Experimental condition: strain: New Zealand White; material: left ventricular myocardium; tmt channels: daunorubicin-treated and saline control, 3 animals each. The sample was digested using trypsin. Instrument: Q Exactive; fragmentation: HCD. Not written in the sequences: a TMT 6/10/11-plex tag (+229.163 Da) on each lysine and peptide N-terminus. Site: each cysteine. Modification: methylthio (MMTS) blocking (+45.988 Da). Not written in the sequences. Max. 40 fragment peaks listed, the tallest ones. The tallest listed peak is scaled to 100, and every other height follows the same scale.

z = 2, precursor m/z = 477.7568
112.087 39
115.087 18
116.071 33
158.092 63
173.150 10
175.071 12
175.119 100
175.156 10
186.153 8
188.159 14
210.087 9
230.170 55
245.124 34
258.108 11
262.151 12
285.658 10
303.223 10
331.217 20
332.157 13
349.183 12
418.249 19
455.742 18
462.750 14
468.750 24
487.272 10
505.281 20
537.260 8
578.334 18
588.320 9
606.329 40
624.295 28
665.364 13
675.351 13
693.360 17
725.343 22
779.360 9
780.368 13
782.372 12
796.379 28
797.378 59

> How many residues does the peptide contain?
7 residues in total.

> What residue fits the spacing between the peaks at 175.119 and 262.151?
Gap: 87.032 | Match: serine (S) | Residue mass: 87.032

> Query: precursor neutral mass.
Multiplying (m/z − 1.00728) by 2 gives a neutral mass of 953.499 Da.

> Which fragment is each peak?
y(1) +R = 175.119; y(2) +S = 262.151; y(3) +S = 349.183; y(5) +ST = 537.260; y(6) +S = 624.295; b(1) +T = 331.217; b(2) +S = 418.249; b(3) +S = 505.281; b(4) +T = 606.329; b(5) +S = 693.360; y(1)-NH3 = 158.092; y(2)-NH3 = 245.124; y(3)-NH3 = 332.157; b(3)-H2O = 487.272; b(4)-H2O = 588.320; b(5)-H2O = 675.351; a(1) = 303.223; a(4) = 578.334; a(5) = 665.364; prec-H2O²⁺ = 468.750; int SS = 175.071; R-NH3 immonium = 112.087; tag ion = 230.170

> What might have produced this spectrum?
TSSTSSR - near certain

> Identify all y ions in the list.
y1, y2, y3, y5 and y6.

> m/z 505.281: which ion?
Identity of m/z 505.281: b(3) - the first 3 residues (TSS), charge 1+.